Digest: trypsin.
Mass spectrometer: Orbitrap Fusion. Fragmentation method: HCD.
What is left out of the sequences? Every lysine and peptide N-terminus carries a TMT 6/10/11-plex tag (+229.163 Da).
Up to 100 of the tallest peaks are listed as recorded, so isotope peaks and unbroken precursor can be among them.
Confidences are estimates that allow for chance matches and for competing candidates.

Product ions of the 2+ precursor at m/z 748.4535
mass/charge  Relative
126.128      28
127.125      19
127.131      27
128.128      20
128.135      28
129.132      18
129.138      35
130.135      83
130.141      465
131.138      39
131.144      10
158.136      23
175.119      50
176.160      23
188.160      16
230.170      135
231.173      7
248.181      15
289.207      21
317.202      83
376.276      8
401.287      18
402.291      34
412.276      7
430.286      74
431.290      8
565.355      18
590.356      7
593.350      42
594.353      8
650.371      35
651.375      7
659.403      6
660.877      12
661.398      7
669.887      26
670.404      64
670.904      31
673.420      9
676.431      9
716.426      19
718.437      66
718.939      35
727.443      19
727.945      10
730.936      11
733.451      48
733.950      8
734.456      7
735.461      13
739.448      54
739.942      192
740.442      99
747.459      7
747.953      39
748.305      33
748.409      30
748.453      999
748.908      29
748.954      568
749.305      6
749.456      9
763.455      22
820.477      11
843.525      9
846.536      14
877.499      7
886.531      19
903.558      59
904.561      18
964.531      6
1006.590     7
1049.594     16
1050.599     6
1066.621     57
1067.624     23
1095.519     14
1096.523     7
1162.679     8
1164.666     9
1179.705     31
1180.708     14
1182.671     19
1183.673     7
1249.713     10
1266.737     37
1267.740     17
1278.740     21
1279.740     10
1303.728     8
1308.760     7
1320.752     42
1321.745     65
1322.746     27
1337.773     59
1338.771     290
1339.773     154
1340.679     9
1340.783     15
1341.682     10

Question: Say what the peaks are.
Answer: 175.119 y1 +R, 676.431 y4 +GSK, 733.451 y5 +G, 846.536 y6 +L, 903.558 y7 +G, 1066.621 y8 +Y, 1179.705 y9 +L, 590.356 y9 2+, 317.202 b1 +S, 430.286 b2 +L, 593.350 b3 +Y, 650.371 b4 +G, 763.455 b5 +L, 820.477 b6 +G, 877.499 b7 +G, 964.531 b8 +S, 661.398 b9 2+ +K, 659.403 y4-NH3, 716.426 y5-NH3, 886.531 y7-NH3, 1049.594 y8-NH3, 1162.679 y9-NH3, 412.276 b2-H2O, 289.207 a1, 402.291 a2, 565.355 a3, 735.461 a5, 739.448 p-H2O 2+, 739.942 p-NH3 2+, 748.453 p 2+, 230.170 cleaved tag, 126.128 reporter, 127.125 reporter, 127.131 reporter, 128.128 reporter, 128.135 reporter, 129.132 reporter, 129.138 reporter, 130.135 reporter, 130.141 reporter, 131.138 reporter, 131.144 reporter, 231.173 cleaved tag isotope, 431.290 b2 isotope, 594.353 b3 isotope, 651.375 b4 isotope, 734.456 y5 isotope, 740.442 p-NH3 2+ isotope, 748.954 p 2+ isotope, 749.456 p 2+ 2nd isotope, 904.561 y7 isotope, 1050.599 y8-NH3 isotope, 1067.624 y8 isotope, 1180.708 y9 isotope

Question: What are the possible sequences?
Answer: SLYGLGGSKR
Probability correct: 0.99
Other possibilities: n/a